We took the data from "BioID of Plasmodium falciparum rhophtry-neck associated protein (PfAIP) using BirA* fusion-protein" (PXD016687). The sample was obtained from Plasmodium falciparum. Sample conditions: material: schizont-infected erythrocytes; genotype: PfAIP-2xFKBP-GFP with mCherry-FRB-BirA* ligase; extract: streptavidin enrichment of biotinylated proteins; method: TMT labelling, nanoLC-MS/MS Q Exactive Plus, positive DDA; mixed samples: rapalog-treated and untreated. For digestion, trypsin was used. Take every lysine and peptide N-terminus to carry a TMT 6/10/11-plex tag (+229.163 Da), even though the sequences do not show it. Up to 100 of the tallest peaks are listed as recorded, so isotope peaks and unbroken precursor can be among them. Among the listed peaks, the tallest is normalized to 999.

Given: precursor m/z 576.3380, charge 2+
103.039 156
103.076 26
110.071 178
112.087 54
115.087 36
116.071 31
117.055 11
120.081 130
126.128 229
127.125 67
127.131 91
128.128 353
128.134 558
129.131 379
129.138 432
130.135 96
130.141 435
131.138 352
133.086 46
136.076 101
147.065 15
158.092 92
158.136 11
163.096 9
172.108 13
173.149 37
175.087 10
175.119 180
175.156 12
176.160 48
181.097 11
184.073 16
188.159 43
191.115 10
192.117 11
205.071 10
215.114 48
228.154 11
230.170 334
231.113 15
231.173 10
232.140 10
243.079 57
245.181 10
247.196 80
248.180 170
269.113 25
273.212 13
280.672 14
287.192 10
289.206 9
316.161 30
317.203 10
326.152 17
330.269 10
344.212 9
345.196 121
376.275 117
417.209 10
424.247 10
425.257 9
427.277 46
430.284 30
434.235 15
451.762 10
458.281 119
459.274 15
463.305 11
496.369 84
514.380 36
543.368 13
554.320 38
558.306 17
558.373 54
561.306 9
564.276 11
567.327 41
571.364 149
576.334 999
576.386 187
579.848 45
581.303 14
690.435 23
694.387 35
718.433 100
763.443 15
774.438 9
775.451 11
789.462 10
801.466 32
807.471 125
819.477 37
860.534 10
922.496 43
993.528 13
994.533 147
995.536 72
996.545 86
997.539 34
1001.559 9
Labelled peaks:
y1 +R	175.119
y2 +G	232.140
y4 +TT	434.235
y5 +F	581.303
y6 +L	694.387
y7 +L	807.471
b1 +D	345.196
b2 +L	458.281
b3 +L	571.364
b4 +F	718.433
b5 +T	819.477
y1-NH3	158.092
y2-NH3	215.114
y3-NH3	316.161
y4-NH3	417.209
y5-NH3	564.276
y7-H2O	789.462
b5-H2O	801.466
a1	317.203
a2	430.284
a3	543.368
a4	690.435
precursor-H2O++	567.327
precursor++	576.334
imm(R-NH3)	112.087
imm(F)	120.081
cleaved tag	230.170
reporter ion	126.128
reporter ion	127.125
reporter ion	127.131
reporter ion	128.128
reporter ion	128.134
reporter ion	129.131
reporter ion	129.138
reporter ion	130.135
reporter ion	130.141
reporter ion	131.138
cleaved tag isotope	231.173
Candidates, best first: {"DLLFTTGR": "99%"}
PTMs: only the fixed ones
Molecular formula: C49[13C]4H87N12[15N]O15
Matched intensity: 70%
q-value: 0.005
Protein match: Eukaryotic translation initiation factor 3 subunit I (PF3D7_0716800, Q8IBT2)
Residues: 23-30
Species: Plasmodium falciparum